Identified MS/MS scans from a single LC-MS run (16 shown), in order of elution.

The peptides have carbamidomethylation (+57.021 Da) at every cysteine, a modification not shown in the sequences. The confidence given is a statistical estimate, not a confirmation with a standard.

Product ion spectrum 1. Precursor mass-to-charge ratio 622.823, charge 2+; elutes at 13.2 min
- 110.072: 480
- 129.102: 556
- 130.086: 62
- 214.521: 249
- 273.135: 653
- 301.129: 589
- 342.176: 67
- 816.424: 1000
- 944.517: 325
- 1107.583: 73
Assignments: 816.424 y8+, 944.517 y9+ +K, 1107.583 y10+ +Y, 301.129 b2+ +HY, 342.176 y3-NH3+, 273.135 a2+, 110.072 Imm-H
Shortlist:
#1 HYKPSSSVPSR [0.90]
Backbone bonds with an ion: 3 of 10 | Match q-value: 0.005 | Observed mass: 1243.631 Da

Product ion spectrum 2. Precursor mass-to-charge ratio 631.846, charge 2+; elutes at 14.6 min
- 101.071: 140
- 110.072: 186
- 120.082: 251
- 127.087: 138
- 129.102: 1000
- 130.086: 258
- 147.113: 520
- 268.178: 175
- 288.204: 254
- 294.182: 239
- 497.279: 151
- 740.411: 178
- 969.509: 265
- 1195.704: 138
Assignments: 147.113 y1+ +K, 294.182 y2+ +F, 497.279 b4+, 740.411 b7+ +TAA, 969.509 b9+ +TQ, 129.102 y1-H2O+, 130.086 y1-NH3+, 268.178 b2-NH3+, 101.071 Imm-Q, 120.082 Imm-F
Shortlist:
#1 KRPDTAATQFK [0.90]
Backbone bonds with an ion: 4 of 10 | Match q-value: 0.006 | Observed mass: 1261.677 Da

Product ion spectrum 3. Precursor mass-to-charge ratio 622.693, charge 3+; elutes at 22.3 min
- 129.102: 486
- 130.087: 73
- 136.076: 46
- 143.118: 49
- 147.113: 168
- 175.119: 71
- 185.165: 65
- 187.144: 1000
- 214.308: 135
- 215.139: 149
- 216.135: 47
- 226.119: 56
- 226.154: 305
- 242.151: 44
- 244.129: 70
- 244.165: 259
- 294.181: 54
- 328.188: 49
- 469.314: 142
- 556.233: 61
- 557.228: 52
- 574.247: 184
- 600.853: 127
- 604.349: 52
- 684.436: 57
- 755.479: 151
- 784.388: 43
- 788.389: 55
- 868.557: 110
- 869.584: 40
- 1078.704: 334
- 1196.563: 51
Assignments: 147.113 y1+ +K, 244.165 y2+ +P, 469.314 y4+ +PK, 684.436 y6+ +SK, 755.479 y7+ +A, 868.557 y8+ +L, 1078.704 y10+ +PL, 215.139 b2+ +TI, 788.389 b7+, 129.102 y1-H2O+, 130.087 y1-NH3+, 226.154 y2-H2O+, 187.144 a2+, 216.135 internal SK, 226.119 internal QP, 244.129 internal DK
Shortlist:
#1 TISDDKQPLLASKPKPK [0.99]
Backbone bonds with an ion: 8 of 16 | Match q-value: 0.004 | Observed mass: 1865.057 Da

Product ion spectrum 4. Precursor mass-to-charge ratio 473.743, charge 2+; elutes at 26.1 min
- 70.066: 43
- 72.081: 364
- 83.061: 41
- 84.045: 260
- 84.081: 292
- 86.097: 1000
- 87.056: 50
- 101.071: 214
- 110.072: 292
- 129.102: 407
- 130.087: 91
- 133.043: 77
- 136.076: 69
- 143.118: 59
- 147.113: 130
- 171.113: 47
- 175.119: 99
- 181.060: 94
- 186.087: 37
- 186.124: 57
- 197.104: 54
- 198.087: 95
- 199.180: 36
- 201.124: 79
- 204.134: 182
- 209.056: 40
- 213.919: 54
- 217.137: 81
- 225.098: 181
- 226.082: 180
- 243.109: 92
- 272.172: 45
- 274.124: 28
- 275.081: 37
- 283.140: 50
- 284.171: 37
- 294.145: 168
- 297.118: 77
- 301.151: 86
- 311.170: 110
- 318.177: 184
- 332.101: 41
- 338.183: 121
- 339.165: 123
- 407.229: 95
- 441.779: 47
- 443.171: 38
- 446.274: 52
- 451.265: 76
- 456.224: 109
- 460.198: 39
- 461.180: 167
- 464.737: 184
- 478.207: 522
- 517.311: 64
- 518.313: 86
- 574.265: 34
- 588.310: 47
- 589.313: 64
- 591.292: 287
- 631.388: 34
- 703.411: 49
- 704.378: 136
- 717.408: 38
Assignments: 147.113 y1+ +K, 204.134 y2+ +G, 318.177 y3+ +N, 478.207 y4+ +C, 591.292 y5+ +L, 704.378 y6+ +L, 243.109 b2+ +QN, 129.102 y1-H2O+, 130.087 y1-NH3+, 186.124 y2-H2O+, 301.151 y3-NH3+, 460.198 y4-H2O+, 461.180 y4-NH3+, 574.265 y5-NH3+, 225.098 b2-H2O+, 226.082 b2-NH3+, 338.183 b3-H2O+, 339.165 b3-NH3+, 451.265 b4-H2O+, 101.071 a1+, 464.737 precursor-H2O++, 274.124 internal LC, 275.081 internal CN, 332.101 internal CNG, 84.045 Imm-Q-NH3, 84.081 Imm-K-NH3, 86.097 Imm-L/I, 87.056 Imm-N, 133.043 Imm-C(cam)
Shortlist:
#1 QNLLCNGK [0.99]
Backbone bonds with an ion: 6 of 7 | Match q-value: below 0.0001 | Observed mass: 945.471 Da

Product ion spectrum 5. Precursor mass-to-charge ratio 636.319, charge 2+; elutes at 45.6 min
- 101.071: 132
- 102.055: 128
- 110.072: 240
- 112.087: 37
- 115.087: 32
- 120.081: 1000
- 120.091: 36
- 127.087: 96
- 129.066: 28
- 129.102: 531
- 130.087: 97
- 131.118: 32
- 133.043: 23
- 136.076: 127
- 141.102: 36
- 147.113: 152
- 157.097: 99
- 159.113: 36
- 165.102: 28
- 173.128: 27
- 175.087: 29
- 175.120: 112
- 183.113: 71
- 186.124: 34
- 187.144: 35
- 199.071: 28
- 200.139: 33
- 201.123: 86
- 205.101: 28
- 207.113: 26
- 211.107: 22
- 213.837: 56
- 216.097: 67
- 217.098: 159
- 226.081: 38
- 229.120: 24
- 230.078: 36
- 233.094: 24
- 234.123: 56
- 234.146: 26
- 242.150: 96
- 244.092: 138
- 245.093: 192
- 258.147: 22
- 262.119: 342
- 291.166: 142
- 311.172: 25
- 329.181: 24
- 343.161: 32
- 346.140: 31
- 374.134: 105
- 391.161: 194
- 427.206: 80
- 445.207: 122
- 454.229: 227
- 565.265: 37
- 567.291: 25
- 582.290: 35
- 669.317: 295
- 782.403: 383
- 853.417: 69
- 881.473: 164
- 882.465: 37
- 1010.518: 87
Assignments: 147.113 y1+ +K, 234.146 y2+ +S, 291.166 y3+ +G, 454.229 y4+ +Y, 582.290 y5+ +Q, 669.317 y6+ +S, 782.403 y7+ +L, 881.473 y8+ +V, 1010.518 y9+ +E, 262.119 b2+ +FN, 391.161 b3+ +E, 129.102 y1-H2O+, 130.087 y1-NH3+, 565.265 y5-NH3+, 245.093 b2-NH3+, 374.134 b3-NH3+, 234.123 a2+, 173.128 internal LS-CO, 183.113 internal LS-H2O, 201.123 internal LS, 211.107 internal EV-H2O, 216.097 internal SQ, 226.081 internal NE-H2O, 229.120 internal EV, 244.092 internal NE, 311.172 internal LSQ-H2O, 329.181 internal LSQ, 343.161 internal NEV, 101.071 Imm-Q, 102.055 Imm-E, 120.081 Imm-F, 136.076 Imm-Y
Shortlist:
#1 FNEVLSQYGSK [0.99]
Backbone bonds with an ion: 9 of 10 | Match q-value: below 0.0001 | Observed mass: 1270.623 Da

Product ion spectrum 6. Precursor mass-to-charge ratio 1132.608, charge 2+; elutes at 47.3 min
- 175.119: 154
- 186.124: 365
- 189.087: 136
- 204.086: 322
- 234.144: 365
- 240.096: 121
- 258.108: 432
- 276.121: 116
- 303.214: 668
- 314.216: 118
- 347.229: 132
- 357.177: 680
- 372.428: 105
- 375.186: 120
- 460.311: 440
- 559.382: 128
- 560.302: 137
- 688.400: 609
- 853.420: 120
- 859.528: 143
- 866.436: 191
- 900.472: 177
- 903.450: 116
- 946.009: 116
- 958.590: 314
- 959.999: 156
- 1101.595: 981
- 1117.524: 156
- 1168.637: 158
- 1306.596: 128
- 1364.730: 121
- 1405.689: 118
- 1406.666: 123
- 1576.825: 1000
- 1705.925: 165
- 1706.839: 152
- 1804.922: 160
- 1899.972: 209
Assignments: 234.144 y2+ +SK, 347.229 y3+ +L, 460.311 y4+ +L, 559.382 y5+ +V, 859.528 y9+, 958.590 y10+ +V, 1364.730 y13+ +QYD, 1576.825 y15+ +PD, 189.087 b2+ +ST, 276.121 b3+ +S, 375.186 b4+ +V, 560.302 b6+ +GK, 688.400 b7+ +K, 900.472 b9+ +PD, 1405.689 b13+, 853.420 b17++, 1804.922 b18+ +V, 258.108 b3-H2O+, 357.177 b4-H2O+, 1899.972 b19-H2O+, 186.124 internal GK, 314.216 internal GKK
Shortlist:
#1 STSVGKKPDQYDVGSGVVLLSK [0.99]
Backbone bonds with an ion: 12 of 21 | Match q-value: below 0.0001 | Observed mass: 2263.201 Da

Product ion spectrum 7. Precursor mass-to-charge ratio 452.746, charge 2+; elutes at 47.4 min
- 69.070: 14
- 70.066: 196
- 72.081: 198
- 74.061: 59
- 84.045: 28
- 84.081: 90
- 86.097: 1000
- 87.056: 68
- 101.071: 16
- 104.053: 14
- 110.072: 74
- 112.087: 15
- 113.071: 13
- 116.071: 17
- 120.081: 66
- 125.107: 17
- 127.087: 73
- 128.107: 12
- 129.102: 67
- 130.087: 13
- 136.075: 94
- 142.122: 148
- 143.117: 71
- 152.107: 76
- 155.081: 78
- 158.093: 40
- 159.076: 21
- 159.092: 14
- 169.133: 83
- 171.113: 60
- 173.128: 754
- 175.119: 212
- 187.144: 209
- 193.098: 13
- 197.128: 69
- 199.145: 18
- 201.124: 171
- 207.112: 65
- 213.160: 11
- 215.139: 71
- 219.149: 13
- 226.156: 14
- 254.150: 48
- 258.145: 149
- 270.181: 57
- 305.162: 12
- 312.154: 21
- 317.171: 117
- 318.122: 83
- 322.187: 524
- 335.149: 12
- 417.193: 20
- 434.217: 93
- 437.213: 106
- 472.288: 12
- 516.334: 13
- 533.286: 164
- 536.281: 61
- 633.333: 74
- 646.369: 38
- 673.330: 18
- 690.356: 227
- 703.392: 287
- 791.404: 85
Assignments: 175.119 y1+ +R, 322.187 y2+ +F, 437.213 y3+ +D, 536.281 y4+ +V, 633.333 y5+ +P, 317.171 y5++, 690.356 y6+ +G, 791.404 y7+ +T, 215.139 b2+ +LT, 158.093 y1-NH3+, 305.162 y2-NH3+, 673.330 y6-NH3+, 197.128 b2-H2O+, 254.150 b3-H2O+, 187.144 a2+, 127.087 internal GP-CO, 155.081 internal GP, 159.076 internal TG, 312.154 internal PVD, 70.066 Imm-P, 72.081 Imm-V, 74.061 Imm-T, 86.097 Imm-L/I, 112.087 Imm-R-NH3, 120.081 Imm-F
Shortlist:
#1 LTGPVDFR [0.90]
Backbone bonds with an ion: 7 of 7 | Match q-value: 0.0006 | Observed mass: 903.477 Da
Probably co-isolated: SLGLVVCR [z=2] - 201.124 b2+, 258.145 b3+, 335.149 y2+, 434.217 y3+, 533.286 y4+, 646.369 y5+, 703.392 y6+

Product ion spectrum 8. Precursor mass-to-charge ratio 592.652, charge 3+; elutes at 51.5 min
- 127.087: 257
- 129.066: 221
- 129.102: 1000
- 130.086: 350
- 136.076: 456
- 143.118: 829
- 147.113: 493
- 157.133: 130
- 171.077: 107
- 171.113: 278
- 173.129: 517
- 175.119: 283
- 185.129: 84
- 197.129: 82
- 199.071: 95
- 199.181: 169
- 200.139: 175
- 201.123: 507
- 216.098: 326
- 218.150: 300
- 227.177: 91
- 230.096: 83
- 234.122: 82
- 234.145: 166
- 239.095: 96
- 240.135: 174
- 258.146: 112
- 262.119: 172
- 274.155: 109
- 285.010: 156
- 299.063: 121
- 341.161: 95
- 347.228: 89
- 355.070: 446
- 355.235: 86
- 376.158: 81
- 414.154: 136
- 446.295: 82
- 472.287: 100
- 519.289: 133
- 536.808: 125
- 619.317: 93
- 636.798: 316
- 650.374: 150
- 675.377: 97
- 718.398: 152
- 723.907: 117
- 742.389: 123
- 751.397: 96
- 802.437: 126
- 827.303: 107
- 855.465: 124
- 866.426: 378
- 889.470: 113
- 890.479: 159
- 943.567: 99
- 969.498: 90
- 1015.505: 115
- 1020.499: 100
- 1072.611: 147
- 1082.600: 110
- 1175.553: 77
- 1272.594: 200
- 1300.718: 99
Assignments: 147.113 y1+ +K, 218.150 y2+ +A, 943.567 y9+, 472.287 y9++, 1072.611 y10+ +E, 536.808 y10++, 650.374 y12++ +NI, 723.907 y13++ +F, 216.098 b2+ +TN, 129.102 y1-H2O+, 130.086 y1-NH3+, 200.139 y2-H2O+, 201.123 y2-NH3+, 199.071 b2-NH3+, 376.158 internal NNF
Shortlist:
#1 TNNFNIESLRGQAIAK [0.90]
Backbone bonds with an ion: 7 of 15 | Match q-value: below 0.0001 | Observed mass: 1774.934 Da

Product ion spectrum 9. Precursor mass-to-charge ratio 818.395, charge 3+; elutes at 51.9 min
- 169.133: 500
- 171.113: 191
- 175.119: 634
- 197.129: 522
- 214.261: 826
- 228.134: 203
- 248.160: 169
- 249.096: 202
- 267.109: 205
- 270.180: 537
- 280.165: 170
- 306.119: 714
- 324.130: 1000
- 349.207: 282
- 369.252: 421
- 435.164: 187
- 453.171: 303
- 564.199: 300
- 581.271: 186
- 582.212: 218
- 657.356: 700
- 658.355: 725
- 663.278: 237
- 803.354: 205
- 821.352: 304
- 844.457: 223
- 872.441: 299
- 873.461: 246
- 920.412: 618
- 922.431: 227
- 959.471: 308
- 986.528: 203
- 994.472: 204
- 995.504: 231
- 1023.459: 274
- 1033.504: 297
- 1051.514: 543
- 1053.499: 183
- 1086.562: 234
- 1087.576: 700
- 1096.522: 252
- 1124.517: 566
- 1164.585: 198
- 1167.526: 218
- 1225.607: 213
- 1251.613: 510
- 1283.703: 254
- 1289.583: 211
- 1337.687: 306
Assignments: 248.160 y2+ +TK, 349.207 y3+ +T, 1023.459 y9+, 1289.583 y11+ +EH, 324.130 b3+ +EGH, 453.171 b4+ +E, 582.212 b5+ +E, 1051.514 b10+, 1164.585 b11+ +L, 922.431 b17++, 959.471 y9-CH4SO+, 306.119 b3-H2O+, 435.164 b4-H2O+, 564.199 b5-H2O+, 663.278 b6-H2O+, 821.352 b8-H2O+, 920.412 b9-H2O+, 1033.504 b10-H2O+
Shortlist:
#1 EGHEEVASVLLEHDANLNM(+15.99)TTK [0.90]
Backbone bonds with an ion: 9 of 21 | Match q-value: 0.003 | Observed mass: 2452.163 Da

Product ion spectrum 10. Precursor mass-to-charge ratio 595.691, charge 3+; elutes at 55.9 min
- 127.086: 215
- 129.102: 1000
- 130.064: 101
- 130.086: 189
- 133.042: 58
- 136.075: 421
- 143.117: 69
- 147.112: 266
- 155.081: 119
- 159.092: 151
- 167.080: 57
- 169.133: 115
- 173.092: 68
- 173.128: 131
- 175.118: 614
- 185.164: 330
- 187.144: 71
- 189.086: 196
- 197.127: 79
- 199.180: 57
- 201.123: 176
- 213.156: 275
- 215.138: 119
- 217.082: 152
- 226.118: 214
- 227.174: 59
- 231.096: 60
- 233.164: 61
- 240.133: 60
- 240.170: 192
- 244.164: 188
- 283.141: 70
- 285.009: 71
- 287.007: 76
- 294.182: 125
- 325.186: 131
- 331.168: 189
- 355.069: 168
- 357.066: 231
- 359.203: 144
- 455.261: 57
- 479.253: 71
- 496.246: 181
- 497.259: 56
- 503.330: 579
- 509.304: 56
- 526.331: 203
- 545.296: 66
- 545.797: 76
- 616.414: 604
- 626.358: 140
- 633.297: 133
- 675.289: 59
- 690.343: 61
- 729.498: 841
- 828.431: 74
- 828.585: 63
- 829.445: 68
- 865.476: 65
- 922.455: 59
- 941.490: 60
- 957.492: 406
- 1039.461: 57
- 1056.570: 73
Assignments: 175.118 y1+ +R, 503.330 y4+ +SLK, 616.414 y5+ +L, 729.498 y6+ +L, 526.331 b5+, 957.492 b9+, 479.253 b9++, 1056.570 b10+ +V, 283.141 b3-NH3+, 509.304 b5-NH3+
Shortlist:
#1 KGNLISTNEVLLSLKR [0.90]
Backbone bonds with an ion: 6 of 15 | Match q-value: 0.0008 | Observed mass: 1784.051 Da

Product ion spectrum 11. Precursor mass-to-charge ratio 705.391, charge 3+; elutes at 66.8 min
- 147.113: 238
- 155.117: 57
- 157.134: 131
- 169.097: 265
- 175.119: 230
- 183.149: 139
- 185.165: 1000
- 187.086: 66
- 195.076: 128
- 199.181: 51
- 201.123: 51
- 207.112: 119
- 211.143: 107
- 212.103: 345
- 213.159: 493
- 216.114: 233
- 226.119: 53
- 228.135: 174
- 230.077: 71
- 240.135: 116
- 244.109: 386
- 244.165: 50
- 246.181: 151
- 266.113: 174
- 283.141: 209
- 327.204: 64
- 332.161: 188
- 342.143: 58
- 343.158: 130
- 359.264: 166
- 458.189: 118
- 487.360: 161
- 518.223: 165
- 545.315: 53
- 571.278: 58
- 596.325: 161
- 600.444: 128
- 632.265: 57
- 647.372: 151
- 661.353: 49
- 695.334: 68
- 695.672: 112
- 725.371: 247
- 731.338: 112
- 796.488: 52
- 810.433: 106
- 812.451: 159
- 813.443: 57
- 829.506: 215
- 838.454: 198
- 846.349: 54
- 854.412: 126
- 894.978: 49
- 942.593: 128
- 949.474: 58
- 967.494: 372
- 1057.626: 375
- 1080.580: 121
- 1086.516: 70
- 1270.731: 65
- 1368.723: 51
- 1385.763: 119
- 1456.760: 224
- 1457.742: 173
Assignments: 147.113 y1+ +K, 246.181 y2+ +V, 359.264 y3+ +I, 487.360 y4+ +K, 600.444 y5+ +I, 829.506 y7+ +ND, 942.593 y8+ +L, 1057.626 y9+ +D, 1270.731 y11+ +NV, 1385.763 y12+ +D, 810.433 y14++ +YA, 213.159 b2+ +VI, 327.204 b3+ +N, 1368.723 y12-NH3+, 185.165 a2+, 283.141 internal NPA, 332.161 internal PAY, 343.158 internal DLN, 458.189 internal DLND, 518.223 internal PAYAD, 632.265 internal PAYADN
Shortlist:
#1 VINPAYADNVDLNDIKIVK [0.99]
Backbone bonds with an ion: 13 of 18 | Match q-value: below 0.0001 | Observed mass: 2113.151 Da

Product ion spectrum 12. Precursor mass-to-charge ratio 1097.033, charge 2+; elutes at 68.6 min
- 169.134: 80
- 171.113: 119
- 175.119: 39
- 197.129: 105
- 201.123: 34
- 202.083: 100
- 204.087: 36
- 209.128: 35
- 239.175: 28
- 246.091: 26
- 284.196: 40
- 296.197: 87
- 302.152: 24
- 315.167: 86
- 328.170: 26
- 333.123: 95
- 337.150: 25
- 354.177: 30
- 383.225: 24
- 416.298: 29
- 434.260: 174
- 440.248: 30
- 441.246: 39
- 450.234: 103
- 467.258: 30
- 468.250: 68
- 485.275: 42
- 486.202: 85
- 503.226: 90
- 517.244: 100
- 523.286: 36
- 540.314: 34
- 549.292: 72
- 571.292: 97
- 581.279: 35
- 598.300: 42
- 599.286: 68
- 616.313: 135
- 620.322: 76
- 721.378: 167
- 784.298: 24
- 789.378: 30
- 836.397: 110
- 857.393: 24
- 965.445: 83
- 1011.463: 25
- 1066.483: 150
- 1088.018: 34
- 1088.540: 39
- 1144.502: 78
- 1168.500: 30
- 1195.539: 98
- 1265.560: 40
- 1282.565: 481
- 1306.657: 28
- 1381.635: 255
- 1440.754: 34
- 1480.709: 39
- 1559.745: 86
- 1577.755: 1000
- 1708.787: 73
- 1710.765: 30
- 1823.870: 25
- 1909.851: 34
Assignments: 434.260 y4+, 549.292 y5+ +D, 620.322 y6+ +A, 721.378 y7+ +T, 836.397 y8+ +D, 965.445 y9+ +E, 1066.483 y10+ +T, 1195.539 y11+ +E, 1282.565 y12+ +S, 1381.635 y13+ +V, 1480.709 y14+ +V, 1577.755 y15+ +P, 789.378 y15++, 1708.787 y16+ +M, 1909.851 y18+ +SN, 171.113 b2+ +VA, 284.196 b3+ +L, 485.275 b5+ +SN, 616.313 b6+ +M, 1265.560 y12-NH3+, 1559.745 y15-H2O+, 467.258 b5-H2O+, 468.250 b5-NH3+, 598.300 b6-H2O+, 599.286 b6-NH3+, 1088.018 precursor-H2O++, 1088.540 precursor-NH3++, 169.134 internal PV-CO, 197.129 internal PV, 201.123 internal LS, 202.083 internal SN, 246.091 internal NM, 296.197 internal PVV, 315.167 internal LSN, 328.170 internal MPV, 333.123 internal SNM
Shortlist:
#1 VALSNMPVVSETEDTADSSLK [0.99]
Backbone bonds with an ion: 15 of 20 | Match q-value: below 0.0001 | Observed mass: 2192.051 Da

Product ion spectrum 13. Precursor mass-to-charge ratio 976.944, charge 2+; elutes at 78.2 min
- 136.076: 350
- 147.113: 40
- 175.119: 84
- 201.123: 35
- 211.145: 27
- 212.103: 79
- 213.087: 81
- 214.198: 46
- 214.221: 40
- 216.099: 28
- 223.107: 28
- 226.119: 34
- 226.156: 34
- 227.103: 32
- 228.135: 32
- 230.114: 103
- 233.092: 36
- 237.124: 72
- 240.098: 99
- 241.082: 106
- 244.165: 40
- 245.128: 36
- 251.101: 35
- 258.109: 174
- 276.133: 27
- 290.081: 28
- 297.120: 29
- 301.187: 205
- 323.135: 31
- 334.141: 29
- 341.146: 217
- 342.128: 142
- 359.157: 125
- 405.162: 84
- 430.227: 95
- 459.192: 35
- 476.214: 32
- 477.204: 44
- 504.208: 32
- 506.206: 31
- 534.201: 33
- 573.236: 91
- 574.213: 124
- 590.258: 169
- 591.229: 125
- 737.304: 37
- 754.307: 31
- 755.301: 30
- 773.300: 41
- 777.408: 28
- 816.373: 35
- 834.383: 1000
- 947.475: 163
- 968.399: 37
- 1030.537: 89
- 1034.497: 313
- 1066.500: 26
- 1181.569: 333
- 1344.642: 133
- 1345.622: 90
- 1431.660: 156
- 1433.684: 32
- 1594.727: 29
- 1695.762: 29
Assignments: 147.113 y1+ +K, 244.165 y2+ +P, 301.187 y3+ +G, 430.227 y4+ +E, 590.258 y5+ +C, 834.383 y7+ +PF, 947.475 y8+ +L, 1034.497 y9+ +S, 1181.569 y10+ +F, 1344.642 y11+ +Y, 1431.660 y12+ +S, 1594.727 y13+ +Y, 1695.762 y14+ +T, 258.109 b2+ +QE, 359.157 b3+ +T, 226.156 y2-H2O+, 573.236 y5-NH3+, 816.373 y7-H2O+, 240.098 b2-H2O+, 241.082 b2-NH3+, 341.146 b3-H2O+, 342.128 b3-NH3+, 504.208 b4-H2O+, 754.307 b6-H2O+, 1345.622 b11-H2O+, 230.114 a2+, 201.123 internal SL, 211.145 internal LP, 223.107 internal YS-CO, 233.092 internal YS-H2O, 245.128 internal PF, 251.101 internal YS, 290.081 internal CE, 405.162 internal PFC, 534.201 internal PFCE, 136.076 Imm-Y
Shortlist:
#1 QETYSYFSLPFCEGPK [0.99]
Backbone bonds with an ion: 13 of 15 | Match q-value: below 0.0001 | Observed mass: 1951.873 Da

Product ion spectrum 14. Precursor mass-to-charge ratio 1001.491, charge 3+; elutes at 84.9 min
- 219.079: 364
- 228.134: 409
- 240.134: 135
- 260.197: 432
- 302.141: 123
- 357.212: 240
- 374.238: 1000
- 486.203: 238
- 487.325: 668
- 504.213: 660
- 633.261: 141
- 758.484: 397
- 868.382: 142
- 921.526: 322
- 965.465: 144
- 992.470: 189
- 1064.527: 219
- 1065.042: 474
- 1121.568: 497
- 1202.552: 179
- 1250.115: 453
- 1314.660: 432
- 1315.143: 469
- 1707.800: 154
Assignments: 260.197 y2+ +IK, 374.238 y3+ +N, 487.325 y4+ +I, 758.484 y7+ +GTI, 921.526 y8+ +Y, 1064.527 y18++, 1250.115 y21++ +EEL, 1314.660 y22++ +E, 504.213 b4+, 633.261 b5+ +E, 868.382 b14++, 357.212 y3-NH3+, 486.203 b4-H2O+, 219.079 a2+, 228.134 internal IN
Shortlist:
#1 DMKEEELTEEMRDVFAQYGTIINIK [0.90]
Backbone bonds with an ion: 10 of 24 | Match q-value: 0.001 | Observed mass: 3001.451 Da

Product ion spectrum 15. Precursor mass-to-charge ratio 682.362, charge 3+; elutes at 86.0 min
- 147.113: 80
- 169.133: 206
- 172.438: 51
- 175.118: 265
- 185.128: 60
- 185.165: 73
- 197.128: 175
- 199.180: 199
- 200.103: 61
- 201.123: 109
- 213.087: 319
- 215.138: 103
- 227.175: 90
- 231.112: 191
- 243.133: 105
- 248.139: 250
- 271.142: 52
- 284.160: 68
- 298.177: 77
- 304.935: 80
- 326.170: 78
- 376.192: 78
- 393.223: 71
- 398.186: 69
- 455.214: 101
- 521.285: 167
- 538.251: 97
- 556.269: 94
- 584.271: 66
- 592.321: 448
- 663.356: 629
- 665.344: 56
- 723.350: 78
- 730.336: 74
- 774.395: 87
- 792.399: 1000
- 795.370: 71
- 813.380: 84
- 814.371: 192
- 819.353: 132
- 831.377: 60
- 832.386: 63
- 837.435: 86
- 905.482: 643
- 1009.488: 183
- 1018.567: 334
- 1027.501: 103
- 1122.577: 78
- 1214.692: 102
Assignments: 175.118 y1+ +R, 393.223 y3+ +FA, 521.285 y4+ +Q, 592.321 y5+ +A, 663.356 y6+ +A, 792.399 y7+ +E, 905.482 y8+ +I, 1018.567 y9+ +L, 1214.692 y11+ +PV, 730.336 b6+, 831.377 b7+ +T, 1027.501 b9+ +PV, 376.192 y3-NH3+, 774.395 y7-H2O+, 584.271 b5-NH3+, 813.380 b7-H2O+, 814.371 b7-NH3+, 1009.488 b9-H2O+, 1122.577 b10-H2O+, 248.139 a2+, 169.133 internal PV-CO, 197.128 internal PV, 199.180 internal LI-CO, 200.103 internal AQ, 213.087 internal PD, 215.138 internal IE-CO, 227.175 internal LI, 243.133 internal IE, 271.142 internal AAQ, 298.177 internal TPV, 326.170 internal PDI, 455.214 internal PDIE, 832.386 b7+ isotope
Shortlist:
#1 QFPDIETPVLIEAAQFAR [0.99]
Backbone bonds with an ion: 10 of 17 | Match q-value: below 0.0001 | Observed mass: 2044.064 Da

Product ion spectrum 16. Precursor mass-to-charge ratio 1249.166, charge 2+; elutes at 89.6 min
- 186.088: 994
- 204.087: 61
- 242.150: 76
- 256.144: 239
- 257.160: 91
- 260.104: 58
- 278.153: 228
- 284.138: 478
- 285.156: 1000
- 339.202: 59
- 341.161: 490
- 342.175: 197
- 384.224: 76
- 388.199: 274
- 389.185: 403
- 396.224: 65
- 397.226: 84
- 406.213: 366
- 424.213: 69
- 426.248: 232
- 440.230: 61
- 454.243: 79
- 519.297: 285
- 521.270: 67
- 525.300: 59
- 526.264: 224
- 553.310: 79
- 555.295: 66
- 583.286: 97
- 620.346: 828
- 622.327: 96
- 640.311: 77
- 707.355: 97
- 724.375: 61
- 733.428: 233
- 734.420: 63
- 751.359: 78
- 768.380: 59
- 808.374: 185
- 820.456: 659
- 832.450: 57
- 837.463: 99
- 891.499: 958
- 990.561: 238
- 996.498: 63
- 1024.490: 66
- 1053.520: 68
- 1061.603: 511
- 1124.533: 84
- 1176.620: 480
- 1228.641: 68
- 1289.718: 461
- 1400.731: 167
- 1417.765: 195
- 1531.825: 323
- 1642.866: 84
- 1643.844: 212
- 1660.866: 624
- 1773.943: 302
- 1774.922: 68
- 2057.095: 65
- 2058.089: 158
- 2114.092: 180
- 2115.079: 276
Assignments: 278.153 y2+ +MK, 406.213 y3+ +Q, 519.297 y4+ +I, 620.346 y5+ +T, 733.428 y6+ +I, 820.456 y7+ +S, 891.499 y8+ +A, 990.561 y9+ +V, 1061.603 y10+ +A, 1176.620 y11+ +D, 1289.718 y12+ +L, 1417.765 y13+ +Q, 1531.825 y14+ +N, 1660.866 y15+ +E, 1773.943 y16+ +I, 2057.095 y18+ +PW, 2114.092 y19+ +G, 186.088 b2+ +AN, 285.156 b3+ +V, 384.224 b4+ +V, 724.375 b7+ +GPW, 837.463 b8+ +I, 388.199 y3-H2O+, 389.185 y3-NH3+, 1400.731 y13-NH3+, 1642.866 y15-H2O+, 1643.844 y15-NH3+, 424.213 b5-NH3+, 521.270 b6-NH3+, 707.355 b7-NH3+, 257.160 a3+, 242.150 internal QL, 256.144 internal PW-CO, 260.104 internal QM, 284.138 internal PW, 341.161 internal GPW, 397.226 internal PWI, 440.230 internal VGPW, 454.243 internal GPWI, 526.264 internal PWIE, 640.311 internal PWIEN, 2058.089 y18+ isotope, 2115.079 y19+ isotope
Shortlist:
#1 ANVVGPWIENQLDAVASITIQMK [0.99]
Backbone bonds with an ion: 19 of 22 | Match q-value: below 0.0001 | Observed mass: 2496.317 Da

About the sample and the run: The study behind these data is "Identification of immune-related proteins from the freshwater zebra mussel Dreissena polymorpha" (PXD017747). Organism: Dreissena polymorpha. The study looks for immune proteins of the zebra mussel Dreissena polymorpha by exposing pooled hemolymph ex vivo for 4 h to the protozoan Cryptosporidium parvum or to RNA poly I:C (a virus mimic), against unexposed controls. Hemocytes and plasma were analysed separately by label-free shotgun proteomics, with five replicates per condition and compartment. The sample was digested using trypsin. These spectra were measured on Q Exactive HF.